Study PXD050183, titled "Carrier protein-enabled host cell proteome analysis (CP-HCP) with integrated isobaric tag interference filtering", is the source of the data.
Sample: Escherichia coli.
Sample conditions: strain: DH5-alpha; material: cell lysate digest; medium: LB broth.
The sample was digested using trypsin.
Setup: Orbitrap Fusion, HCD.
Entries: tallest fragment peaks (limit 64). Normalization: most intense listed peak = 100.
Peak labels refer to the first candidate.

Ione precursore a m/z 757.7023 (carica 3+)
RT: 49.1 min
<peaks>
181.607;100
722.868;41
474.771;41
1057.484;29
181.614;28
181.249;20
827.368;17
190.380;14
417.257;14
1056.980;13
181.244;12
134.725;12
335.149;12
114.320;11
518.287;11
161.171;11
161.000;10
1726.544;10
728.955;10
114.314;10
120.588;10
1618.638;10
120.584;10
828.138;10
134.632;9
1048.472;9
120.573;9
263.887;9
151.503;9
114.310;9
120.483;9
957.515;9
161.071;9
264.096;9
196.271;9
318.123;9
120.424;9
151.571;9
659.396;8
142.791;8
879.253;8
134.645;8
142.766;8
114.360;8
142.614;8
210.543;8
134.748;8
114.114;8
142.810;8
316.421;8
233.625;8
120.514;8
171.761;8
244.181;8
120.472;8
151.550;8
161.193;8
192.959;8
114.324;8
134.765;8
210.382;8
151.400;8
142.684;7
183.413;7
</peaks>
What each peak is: 335.149 [y2], 827.368 [y6], 417.257 [b3++], 474.771 [b4++], 518.287 [b5++], 722.868 [b8++], 318.123 [y2-NH3]
Rank 1: (tmt)-MK(tmt)DDSFFDVYTEC(cam)R, 0.60
Observed mass: 2270.085 Da